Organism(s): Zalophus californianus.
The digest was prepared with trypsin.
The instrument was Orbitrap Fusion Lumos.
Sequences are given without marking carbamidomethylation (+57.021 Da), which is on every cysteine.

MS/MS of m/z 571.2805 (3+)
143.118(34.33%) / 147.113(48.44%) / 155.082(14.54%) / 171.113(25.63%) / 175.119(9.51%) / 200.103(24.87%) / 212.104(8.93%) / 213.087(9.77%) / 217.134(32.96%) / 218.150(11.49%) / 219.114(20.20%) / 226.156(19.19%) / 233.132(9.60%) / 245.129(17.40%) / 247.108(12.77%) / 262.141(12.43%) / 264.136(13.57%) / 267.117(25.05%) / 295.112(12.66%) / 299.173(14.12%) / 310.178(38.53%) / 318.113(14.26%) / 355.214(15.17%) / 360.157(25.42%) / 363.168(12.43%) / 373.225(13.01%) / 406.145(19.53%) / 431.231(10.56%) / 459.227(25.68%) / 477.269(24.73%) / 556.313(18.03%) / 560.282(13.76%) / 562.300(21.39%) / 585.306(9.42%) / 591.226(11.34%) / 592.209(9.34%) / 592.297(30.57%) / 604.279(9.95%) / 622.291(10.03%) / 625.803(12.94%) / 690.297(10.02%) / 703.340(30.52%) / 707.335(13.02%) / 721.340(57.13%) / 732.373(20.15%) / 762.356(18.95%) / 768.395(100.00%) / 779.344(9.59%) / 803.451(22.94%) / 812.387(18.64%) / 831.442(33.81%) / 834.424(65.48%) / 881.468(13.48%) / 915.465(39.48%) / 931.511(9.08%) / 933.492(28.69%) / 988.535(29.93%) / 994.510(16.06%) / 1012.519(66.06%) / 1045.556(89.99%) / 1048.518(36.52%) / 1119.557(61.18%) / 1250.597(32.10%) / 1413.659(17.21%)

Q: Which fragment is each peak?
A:
147.113: y1
262.141: y2
477.269: y4
592.297: y5
721.340: y6
834.424: y7
933.492: y8
1048.518: y9
1119.557: y10
560.282: y10(2+)
1250.597: y11
625.803: y11(2+)
1413.659: y12
707.335: y12(2+)
171.113: b2
299.173: b3
779.344: b7
762.356: y13-18(2+)
143.118: a2
200.103: AQ internal
267.117: YM-28 internal
295.112: YM internal
318.113: MAD internal
363.168: AQY internal

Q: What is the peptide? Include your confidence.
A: VAQYMADVLEDSKDK - secure
Probably co-isolated: KPFPDFVYK (2+, m/z 570.81): b2 226.156, y2 310.178, b3 373.225, y4 556.313, b5 585.306, b6 732.373, y6 768.395, b7 831.442, y7 915.465, b8 994.510, y8 1012.519